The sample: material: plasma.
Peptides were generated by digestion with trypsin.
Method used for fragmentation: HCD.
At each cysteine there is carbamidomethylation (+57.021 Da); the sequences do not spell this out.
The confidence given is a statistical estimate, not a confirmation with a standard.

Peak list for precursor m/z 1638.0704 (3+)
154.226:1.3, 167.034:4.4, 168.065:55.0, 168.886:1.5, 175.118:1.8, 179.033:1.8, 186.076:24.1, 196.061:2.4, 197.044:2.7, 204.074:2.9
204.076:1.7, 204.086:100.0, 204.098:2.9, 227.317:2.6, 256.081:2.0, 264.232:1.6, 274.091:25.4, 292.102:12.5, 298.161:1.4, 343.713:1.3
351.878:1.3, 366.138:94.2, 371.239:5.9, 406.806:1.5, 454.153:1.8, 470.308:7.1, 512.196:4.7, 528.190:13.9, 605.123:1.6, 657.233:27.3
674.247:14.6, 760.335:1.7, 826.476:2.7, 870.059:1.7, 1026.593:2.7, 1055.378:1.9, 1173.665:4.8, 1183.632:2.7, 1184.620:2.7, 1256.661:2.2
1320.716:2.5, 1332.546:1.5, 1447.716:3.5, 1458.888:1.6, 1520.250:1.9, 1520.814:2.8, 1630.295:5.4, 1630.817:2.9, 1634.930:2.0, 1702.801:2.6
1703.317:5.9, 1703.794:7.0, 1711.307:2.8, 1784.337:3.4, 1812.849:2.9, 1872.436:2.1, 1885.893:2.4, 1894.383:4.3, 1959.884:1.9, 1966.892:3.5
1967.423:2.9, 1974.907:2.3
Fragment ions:
y1 175.118
y3 371.239
y4 470.308
y7 826.476
y9 1026.593
y10 1173.665
y11 1320.716
ox HexNAc-2H2O 168.065
ox HexNAc-H2O 186.076
ox HexNAc 204.086
ox NeuAc-H2O 274.091
ox NeuAc 292.102
ox HexHexNAc 366.138
ox HexHexNAcFuc 512.196
ox Hex2HexNAc 528.190
ox HexHexNAcNeuAc 657.233
Y1(2+) 1183.632
Y1+Fuc(2+) 1256.661
First choice: VSNQTLSLFFTVLQDVPVR carrying about 2749 Da of N-glycan of unsettled composition
Est. probability: 90%
Observed mass: 4911.189 Da